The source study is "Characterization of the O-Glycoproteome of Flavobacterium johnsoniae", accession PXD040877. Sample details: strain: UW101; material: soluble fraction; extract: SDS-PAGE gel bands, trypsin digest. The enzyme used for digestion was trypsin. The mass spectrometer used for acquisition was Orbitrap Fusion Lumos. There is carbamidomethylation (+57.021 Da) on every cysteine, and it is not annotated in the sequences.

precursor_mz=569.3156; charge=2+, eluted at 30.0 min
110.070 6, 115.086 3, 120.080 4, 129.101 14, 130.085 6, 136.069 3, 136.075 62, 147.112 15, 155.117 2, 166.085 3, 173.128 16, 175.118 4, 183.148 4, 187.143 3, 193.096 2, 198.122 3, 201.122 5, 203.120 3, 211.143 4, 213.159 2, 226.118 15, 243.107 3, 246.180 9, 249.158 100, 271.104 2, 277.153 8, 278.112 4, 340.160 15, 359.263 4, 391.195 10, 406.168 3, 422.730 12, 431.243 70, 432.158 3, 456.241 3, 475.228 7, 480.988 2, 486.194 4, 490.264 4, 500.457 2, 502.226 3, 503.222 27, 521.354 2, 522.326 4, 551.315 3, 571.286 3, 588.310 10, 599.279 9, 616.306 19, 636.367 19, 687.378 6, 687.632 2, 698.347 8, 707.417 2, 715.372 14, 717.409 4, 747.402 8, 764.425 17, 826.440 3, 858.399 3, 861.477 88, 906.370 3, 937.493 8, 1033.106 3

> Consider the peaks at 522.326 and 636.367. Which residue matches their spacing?
Here the gap is 114.041, a match for asparagine (N) with its residue mass of 114.043.

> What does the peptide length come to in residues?
The peptide is 9 residues long.

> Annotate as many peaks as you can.
147.112 [y1] | 246.180 [y2] | 359.263 [y3] | 522.326 [y4] | 636.367 [y5] | 764.425 [y6] | 861.477 [y7] | 431.243 [y7++] | 277.153 [b2] | 616.306 [b5] | 129.101 [y1-H2O] | 130.085 [y1-NH3] | 747.402 [y6-NH3] | 422.730 [y7-NH3++] | 599.279 [b5-NH3] | 249.158 [a2] | 588.310 [a5] | 183.148 [int(IP-CO)] | 198.122 [int(PQ-CO)] | 211.143 [int(IP)] | 213.159 [int(LV)] | 226.118 [int(PQ)] | 243.107 [int(QN)] | 278.112 [int(NY)] | 340.160 [int(PQN)] | 391.195 [int(NYL)] | 406.168 [int(QNY)] | 490.264 [int(NYLV)] | 503.222 [int(PQNY)] | 715.372 [int(PQNYLV)] | 136.075 [Y immonium]

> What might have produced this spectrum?
YIPQNYLVK
Estimated probability: 0.99